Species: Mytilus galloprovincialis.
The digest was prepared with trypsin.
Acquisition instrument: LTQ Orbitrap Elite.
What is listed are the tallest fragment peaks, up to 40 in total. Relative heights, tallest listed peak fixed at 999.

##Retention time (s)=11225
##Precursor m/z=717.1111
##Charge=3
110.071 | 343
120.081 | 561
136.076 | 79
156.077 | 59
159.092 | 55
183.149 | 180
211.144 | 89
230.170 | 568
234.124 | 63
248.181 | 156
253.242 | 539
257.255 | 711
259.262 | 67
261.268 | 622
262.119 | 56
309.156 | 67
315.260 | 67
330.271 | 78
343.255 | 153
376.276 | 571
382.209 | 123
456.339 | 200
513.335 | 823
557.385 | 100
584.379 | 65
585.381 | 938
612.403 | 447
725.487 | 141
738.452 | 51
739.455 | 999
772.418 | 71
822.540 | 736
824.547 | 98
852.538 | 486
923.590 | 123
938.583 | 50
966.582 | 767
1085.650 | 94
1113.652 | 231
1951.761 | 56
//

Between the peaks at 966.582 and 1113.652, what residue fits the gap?
Taking the difference yields 147.070, in agreement with phenylalanine (F), residue mass 147.068.

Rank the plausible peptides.
[+229.1629]-ILEPGINFLTPIVHK[+229.1629]
Certainty: secure, 99%

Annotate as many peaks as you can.
110.071: imm(H) | 120.081: imm(F) | 183.149: int. PI-CO | 211.144: int. PI | 230.170: intact tag | 234.124: int. NF-CO | 262.119: int. NF | 315.260: a1 | 343.255: b1 | 376.276: y1 | 382.209: int. PGIN | 456.339: b2 | 513.335: y2 | 557.385: a3 | 585.381: b3 | 612.403: y3 | 725.487: y4 | 739.455: b5 | 822.540: y5 | 824.547: a6 | 852.538: b6 | 923.590: y6 | 938.583: a7 | 966.582: b7 | 1085.650: a8 | 1113.652: b8

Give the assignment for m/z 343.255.
The peak at m/z 343.255 is the ion b1, which here means the first residue (I), charge 1+.

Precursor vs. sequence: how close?
The m/z calculates to 717.1098, so the error is +1.8 ppm.

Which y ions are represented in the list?
y1, y2, y3, y4, y5 and y6.

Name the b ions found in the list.
b1, b2, b3, b5, b6, b7 and b8.